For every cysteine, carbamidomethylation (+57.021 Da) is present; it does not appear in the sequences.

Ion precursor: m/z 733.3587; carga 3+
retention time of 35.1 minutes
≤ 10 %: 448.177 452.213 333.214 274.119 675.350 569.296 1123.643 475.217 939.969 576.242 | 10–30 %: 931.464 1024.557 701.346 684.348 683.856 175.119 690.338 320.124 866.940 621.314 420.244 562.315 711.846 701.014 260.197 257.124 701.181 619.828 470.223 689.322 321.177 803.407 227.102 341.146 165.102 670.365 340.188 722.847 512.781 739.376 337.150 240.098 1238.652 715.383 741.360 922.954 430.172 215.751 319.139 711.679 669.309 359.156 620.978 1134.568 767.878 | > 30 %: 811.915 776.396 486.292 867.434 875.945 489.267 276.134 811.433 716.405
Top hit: GDFQQAGQQDVGRPPQPASSK
How sure: near certain
Could also be: none
Monoisotopic mass: 2197.0512 Da | Mass error: +1.4 ppm | Matched intensity: 53% | Bond coverage: 11 of 20 | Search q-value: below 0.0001 | Neutral mass: 2197.054 Da
Interpreted peaks: 321.177: y3, 489.267: y5, 811.433: y8, 1024.557: y10, 512.781: y10(2+), 562.315: y11(2+), 1238.652: y12, 619.828: y12(2+), 683.856: y13(2+), 776.396: y15(2+), 811.915: y16(2+), 875.945: y17(2+), 939.969: y18(2+), 320.124: b3, 576.242: b5, 675.350: y13-NH3(2+), 739.376: y14-NH3(2+), 767.878: y15-NH3(2+), 803.407: y16-NH3(2+), 866.940: y17-H2O(2+), 867.434: y17-NH3(2+), 931.464: y18-NH3(2+), 430.172: b4-H2O, 257.124: internal QQ, 276.134: internal FQ

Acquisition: Sample: Ectocarpus siliculosus. Sample details: strain: Ec32; material: histones from isolated nuclei; extract: acid-extracted histones, SDS-PAGE gel band, protease digest. Cleavage enzyme: trypsin. The mass spectrometer used was Q Exactive HF-X, with HCD as the fragmentation method.